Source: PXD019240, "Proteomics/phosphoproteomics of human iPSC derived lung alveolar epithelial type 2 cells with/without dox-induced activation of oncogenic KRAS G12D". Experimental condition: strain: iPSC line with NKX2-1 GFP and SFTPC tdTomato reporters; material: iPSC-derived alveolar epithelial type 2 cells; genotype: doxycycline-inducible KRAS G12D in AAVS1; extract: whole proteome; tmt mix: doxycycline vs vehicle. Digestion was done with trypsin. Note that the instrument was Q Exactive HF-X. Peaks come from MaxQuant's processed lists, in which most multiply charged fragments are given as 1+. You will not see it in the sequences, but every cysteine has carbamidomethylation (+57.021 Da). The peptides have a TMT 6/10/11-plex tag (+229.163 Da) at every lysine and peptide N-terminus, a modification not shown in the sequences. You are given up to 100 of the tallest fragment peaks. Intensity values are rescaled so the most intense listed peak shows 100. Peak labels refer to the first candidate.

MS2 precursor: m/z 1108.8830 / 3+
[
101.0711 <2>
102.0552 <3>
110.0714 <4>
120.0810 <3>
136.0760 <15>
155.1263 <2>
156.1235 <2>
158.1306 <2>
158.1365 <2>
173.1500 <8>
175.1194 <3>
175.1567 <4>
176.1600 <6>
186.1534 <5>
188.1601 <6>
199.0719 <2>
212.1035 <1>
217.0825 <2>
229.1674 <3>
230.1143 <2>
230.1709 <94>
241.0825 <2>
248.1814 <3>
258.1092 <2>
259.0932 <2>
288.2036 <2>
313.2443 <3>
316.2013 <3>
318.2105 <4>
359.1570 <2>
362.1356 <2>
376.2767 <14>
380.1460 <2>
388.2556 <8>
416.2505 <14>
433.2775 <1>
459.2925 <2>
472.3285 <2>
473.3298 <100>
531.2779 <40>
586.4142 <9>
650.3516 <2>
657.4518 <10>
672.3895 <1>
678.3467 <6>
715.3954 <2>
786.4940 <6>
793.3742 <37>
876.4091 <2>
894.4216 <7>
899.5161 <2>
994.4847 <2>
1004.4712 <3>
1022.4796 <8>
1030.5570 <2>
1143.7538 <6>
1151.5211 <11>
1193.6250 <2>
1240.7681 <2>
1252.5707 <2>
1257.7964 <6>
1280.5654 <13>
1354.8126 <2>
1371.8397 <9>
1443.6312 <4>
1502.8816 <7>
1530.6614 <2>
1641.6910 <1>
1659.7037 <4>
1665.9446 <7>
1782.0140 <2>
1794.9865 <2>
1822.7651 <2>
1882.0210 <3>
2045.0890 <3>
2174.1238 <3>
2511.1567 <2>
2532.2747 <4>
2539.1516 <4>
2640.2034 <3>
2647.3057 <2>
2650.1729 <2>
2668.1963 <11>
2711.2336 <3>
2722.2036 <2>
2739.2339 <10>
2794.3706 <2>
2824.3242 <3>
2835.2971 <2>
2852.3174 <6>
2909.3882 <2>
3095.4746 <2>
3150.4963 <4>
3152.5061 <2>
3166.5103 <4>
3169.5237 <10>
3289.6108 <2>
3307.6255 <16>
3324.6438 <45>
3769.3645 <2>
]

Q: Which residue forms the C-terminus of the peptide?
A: Lysine [K].

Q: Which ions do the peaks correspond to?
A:
mz,ion
376.2767,y1 +K
473.3298,y2 +P
586.4142,y3 +L
657.4518,y4 +A
786.4940,y5 +E
1143.7538,y6 +K
1257.7964,y7 +N
1371.8397,y8 +N
1502.8816,y9 +M
1665.9446,y10 +Y
1794.9865,y11 +E
1882.0210,y12 +S
2045.0890,y13 +Y
2174.1238,y14 +E
2532.2747,y17 +TQE
2647.3057,y18 +D
2794.3706,y19 +F
2909.3882,y20 +D
416.2505,b1 +W
531.2779,b2 +D
678.3467,b3 +F
793.3742,b4 +D
894.4216,b5 +T
1022.4796,b6 +Q
1151.5211,b7 +E
1280.5654,b8 +E
1443.6312,b9 +Y
1530.6614,b10 +S
1659.7037,b11 +E
1822.7651,b12 +Y
2539.1516,b16
2668.1963,b17 +E
2739.2339,b18 +A
2852.3174,b19 +L
1240.7681,y7-NH3
1354.8126,y8-NH3
876.4091,b5-H2O
1004.4712,b6-H2O
1641.6910,b11-H2O
2650.1729,b17-H2O
2722.2036,b18-NH3
2835.2971,b19-NH3
388.2556,a1
650.3516,a3
994.4847,a6
1252.5707,a8
2511.1567,a16
2640.2034,a17
2711.2336,a18
2824.3242,a19
3324.6438,prec
199.0719,internal DT-H2O
212.1035,internal TQ-H2O
217.0825,internal DT
230.1143,internal TQ
241.0825,internal EE-H2O
258.1092,internal QE
259.0932,internal EE
359.1570,internal TQE
362.1356,internal EYS-H2O
380.1460,internal EYS
672.3895,internal NKEA
715.3954,internal NNKE
101.0711,Q immonium
102.0552,E immonium
120.0810,F immonium
136.0760,Y immonium
230.1709,intact tag

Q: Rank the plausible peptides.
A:
1) WDFDTQEEYSEYMNNKEALPK	99%

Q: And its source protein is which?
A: Protein Red (IK, Q13123), residues 481 to 501.